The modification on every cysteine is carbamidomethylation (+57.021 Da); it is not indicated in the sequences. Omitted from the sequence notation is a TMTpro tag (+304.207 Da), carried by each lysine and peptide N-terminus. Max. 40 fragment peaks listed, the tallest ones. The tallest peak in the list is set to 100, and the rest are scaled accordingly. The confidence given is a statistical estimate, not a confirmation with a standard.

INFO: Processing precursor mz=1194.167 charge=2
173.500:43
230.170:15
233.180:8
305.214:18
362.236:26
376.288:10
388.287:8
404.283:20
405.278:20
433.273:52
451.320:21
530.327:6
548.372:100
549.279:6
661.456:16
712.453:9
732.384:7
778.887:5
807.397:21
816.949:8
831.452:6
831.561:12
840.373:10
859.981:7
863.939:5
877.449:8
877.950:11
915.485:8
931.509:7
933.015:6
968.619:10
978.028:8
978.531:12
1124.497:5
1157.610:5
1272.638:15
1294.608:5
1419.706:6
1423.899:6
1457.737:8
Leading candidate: GAPPSSNIEDFHGLLPK
Confidence: very high, 99%
Formula: C96[13C]14H173N23[15N]4O31
Intensity explained: 63%
Bond coverage: 12 of 16
Measured neutral mass: 2386.319 Da
Peak identities: 548.372 = y2; 433.273 = b2; 362.236 = b1; 451.320 = y1; 807.397 = b13(2+); 405.278 = a2; 305.214 = tag ion; 661.456 = y3; 1272.638 = b10; 978.531 = y15(2+) M+1; 831.561 = y5; 968.619 = y6; 978.028 = y15(2+); 915.485 = b7; 1419.706 = b11; 530.327 = b3; 778.887 = b12(2+); 1157.610 = b9; 863.939 = b14(2+)

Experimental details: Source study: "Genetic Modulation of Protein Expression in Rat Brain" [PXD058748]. Sampled organism(s): Rattus norvegicus. The protease used was trypsin. Spectra from Orbitrap Fusion, fragmentation method HCD.